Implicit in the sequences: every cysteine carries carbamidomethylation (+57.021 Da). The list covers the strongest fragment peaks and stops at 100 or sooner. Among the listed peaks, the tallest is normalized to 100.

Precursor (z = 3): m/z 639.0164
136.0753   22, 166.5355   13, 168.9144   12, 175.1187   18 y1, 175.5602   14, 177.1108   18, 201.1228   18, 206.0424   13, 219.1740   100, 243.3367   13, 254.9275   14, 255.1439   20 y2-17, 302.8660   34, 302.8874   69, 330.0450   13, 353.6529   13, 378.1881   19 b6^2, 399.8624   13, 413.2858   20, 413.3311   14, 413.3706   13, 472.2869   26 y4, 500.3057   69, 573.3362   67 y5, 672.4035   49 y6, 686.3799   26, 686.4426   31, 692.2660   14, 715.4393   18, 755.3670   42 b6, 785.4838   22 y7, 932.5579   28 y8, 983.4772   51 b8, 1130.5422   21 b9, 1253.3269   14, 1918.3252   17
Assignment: [Acetyl]-LREGQEVEFLVTSLPR
Reliability: speculative, 35%
Alternative assignments: another sequence or form - fair, 65%
Measured neutral mass: 1914.027 Da

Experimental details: The origin of the sample is Mus musculus. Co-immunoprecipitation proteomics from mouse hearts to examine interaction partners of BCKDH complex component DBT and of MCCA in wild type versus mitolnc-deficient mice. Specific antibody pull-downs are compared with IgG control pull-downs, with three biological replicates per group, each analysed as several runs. Heart lysates in RIPA buffer immunoprecipitated with anti-DBT, anti-MCCA or IgG on protein G beads; tryptic peptides analysed label-free by nanoLC C18 on Q Exactive HF, positive ESI, data-dependent acquisition. Sample details: treatment: IgG control pull-down. Proteolytic enzyme: trypsin. Ions fragmented via HCD.